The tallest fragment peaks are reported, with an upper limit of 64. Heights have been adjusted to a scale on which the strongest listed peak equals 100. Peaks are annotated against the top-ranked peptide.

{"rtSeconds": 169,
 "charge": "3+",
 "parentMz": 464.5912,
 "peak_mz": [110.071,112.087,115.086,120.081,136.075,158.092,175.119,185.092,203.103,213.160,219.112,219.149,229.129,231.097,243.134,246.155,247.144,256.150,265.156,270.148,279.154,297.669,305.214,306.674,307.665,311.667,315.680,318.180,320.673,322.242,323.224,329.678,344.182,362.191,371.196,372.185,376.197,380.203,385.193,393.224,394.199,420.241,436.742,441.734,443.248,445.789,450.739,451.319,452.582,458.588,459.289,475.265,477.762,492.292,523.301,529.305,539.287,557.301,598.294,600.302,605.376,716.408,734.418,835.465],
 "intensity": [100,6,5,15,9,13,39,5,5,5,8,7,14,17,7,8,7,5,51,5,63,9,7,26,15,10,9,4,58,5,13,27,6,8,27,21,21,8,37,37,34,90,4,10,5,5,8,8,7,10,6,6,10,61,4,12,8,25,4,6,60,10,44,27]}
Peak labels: [(175.119, "y1"), (246.155, "y2"), (393.224, "y3"), (492.292, "y4"), (605.376, "y5"), (734.418, "y6"), (835.465, "y7"), (420.241, "b1"), (557.301, "b2"), (279.154, "b2 2+"), (329.678, "b3 2+"), (394.199, "b4 2+"), (450.739, "b5 2+"), (158.092, "y1-NH3"), (229.129, "y2-NH3"), (376.197, "y3-NH3"), (475.265, "y4-NH3"), (716.408, "y6-H2O"), (477.762, "y8-H2O 2+"), (539.287, "b2-H2O"), (270.148, "b2-H2O 2+"), (320.673, "b3-H2O 2+"), (385.193, "b4-H2O 2+"), (441.734, "b5-H2O 2+"), (529.305, "a2"), (458.588, "precursor-H2O 3+"), (203.103, "internal-TE-CO"), (213.160, "internal-IV"), (219.112, "internal-FA"), (219.149, "internal-VF-CO"), (231.097, "internal-TE"), (243.134, "internal-EI"), (247.144, "internal-VF"), (318.180, "internal-VFA"), (344.182, "internal-TEI"), (443.248, "internal-TEIV"), (110.071, "imm H"), (112.087, "imm R-NH3"), (120.081, "imm F"), (305.214, "intact tag")]
Candidate: (tmtpro)-N(deam)HTEIVFAR
Probability correct: 0.99
Formula: C56[13C]7H99N15[15N]2O18
Mass error: -0.8 ppm
Intensity explained: 78%
Cleavages seen: 8 of 8
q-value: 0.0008
Measured neutral mass: 1390.752 Da
Order taken from the database: none

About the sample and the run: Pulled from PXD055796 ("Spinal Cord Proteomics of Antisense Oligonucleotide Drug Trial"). Organism: Homo sapiens. Conditions of this sample: run type: fraction series; material: spinal cord tissue; extract: high-pH reversed-phase peptide fraction; fraction: 62. enzyme=trypsin. Fragmentation by HCD; spectra measured on Orbitrap Astral.